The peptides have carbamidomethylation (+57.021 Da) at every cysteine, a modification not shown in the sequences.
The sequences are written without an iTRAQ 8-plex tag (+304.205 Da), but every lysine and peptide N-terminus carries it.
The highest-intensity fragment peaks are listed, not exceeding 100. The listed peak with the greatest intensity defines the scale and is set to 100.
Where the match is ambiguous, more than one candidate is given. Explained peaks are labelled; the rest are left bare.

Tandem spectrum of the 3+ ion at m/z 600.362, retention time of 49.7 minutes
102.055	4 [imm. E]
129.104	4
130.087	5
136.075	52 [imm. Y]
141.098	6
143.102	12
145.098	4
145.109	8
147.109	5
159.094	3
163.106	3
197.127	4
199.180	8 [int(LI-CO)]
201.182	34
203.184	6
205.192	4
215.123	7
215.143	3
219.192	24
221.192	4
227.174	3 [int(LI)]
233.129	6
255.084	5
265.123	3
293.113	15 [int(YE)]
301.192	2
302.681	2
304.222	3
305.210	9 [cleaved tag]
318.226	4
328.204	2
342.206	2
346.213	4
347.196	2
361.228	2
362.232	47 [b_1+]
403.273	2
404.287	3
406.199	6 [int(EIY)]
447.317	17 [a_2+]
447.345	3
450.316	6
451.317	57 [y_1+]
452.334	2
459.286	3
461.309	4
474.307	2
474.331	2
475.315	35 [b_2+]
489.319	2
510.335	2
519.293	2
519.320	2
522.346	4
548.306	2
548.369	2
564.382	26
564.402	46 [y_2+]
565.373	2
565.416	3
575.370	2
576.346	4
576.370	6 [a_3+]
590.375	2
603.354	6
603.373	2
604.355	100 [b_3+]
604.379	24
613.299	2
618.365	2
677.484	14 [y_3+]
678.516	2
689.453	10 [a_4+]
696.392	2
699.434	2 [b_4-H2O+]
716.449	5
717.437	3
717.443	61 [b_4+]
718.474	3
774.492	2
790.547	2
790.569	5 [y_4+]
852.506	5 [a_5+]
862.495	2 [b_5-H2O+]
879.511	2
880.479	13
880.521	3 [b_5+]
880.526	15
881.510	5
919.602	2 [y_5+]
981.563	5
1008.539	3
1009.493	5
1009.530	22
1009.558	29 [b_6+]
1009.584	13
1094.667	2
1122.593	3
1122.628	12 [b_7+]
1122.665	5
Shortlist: {"GIEIYELIIK": "99%"}
PTMs: only the fixed ones
Calculated monoisotopic mass: 1798.1065 Da
Intensity explained: 58%
Bonds covered: 9 of 9
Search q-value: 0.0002
Species: Arachis hypogaea
Measured neutral mass: 1798.064 Da

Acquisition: Biological source: Arachis hypogaea. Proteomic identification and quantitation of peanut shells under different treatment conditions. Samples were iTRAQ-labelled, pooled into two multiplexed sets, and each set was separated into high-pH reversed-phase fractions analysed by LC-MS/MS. Sample details: run type: fraction series; material: shell; extract: high-pH reversed-phase peptide fraction; itraq channels: mixed treatment conditions. Peptides were generated by digestion with trypsin. Mass spectrometer used: TripleTOF 5600.